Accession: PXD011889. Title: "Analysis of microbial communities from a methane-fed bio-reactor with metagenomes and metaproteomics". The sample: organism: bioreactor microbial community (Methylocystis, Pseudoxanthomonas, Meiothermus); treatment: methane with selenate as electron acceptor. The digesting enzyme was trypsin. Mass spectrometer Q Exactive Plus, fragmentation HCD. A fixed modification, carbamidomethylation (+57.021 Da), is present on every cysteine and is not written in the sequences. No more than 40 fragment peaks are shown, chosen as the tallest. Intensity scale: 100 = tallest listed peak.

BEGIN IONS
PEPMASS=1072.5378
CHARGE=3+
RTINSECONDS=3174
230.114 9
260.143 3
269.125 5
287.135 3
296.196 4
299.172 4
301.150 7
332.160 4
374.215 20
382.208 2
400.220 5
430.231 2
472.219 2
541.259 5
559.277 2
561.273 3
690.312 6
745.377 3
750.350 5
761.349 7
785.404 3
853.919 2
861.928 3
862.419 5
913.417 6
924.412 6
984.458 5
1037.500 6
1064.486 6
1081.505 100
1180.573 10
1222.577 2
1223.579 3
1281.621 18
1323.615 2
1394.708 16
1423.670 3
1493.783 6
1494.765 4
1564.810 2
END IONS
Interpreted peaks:
- y3 +AQR, 374.22
- y6 +FND, 750.35
- y7 +Y, 913.42
- y8 +A, 984.46
- y9 +P, 1081.51
- y9 2+, 541.26
- y10 +V, 1180.57
- y11 +T, 1281.62
- y12 +I, 1394.71
- y13 +V, 1493.78
- y14 +A, 1564.81
- b2 +MK, 260.14
- b5 +ETA, 561.27
- b6 +E, 690.31
- b7 +A, 761.35
- b8 +Y, 924.41
- b9 +L, 1037.50
- b11 +GQ, 1222.58
- b12 +T, 1323.62
- b16 2+, 861.93
- y9-NH3, 1064.49
- b4-H2O, 472.22
- internal QT, 230.11
- internal GQT-H2O, 269.13
- internal GQT, 287.14
- internal LGQ, 299.17
- internal TQA, 301.15
- internal PAY, 332.16
- internal LGQT, 400.22
- internal KETA, 430.23
- b11 isotope, 1223.58
Likeliest peptide: MKETAEAYLGQTVTQAVITVPAYFNDAQR
Probability correct: 0.99
Lower-ranked matches: none close
Mods: none
Calculated monoisotopic mass: 3214.5969 Da
Mass error: -1.6 ppm
Bonds covered: 18 of 28
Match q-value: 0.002
Protein: Chaperone protein DnaK (dnaK_1, A0A9W6GRY0)
Protein positions: 123-151
Order taken from the database: M1-K2, E3-A5, G10-Q11, V13-Q15, F24-D26, A27-R29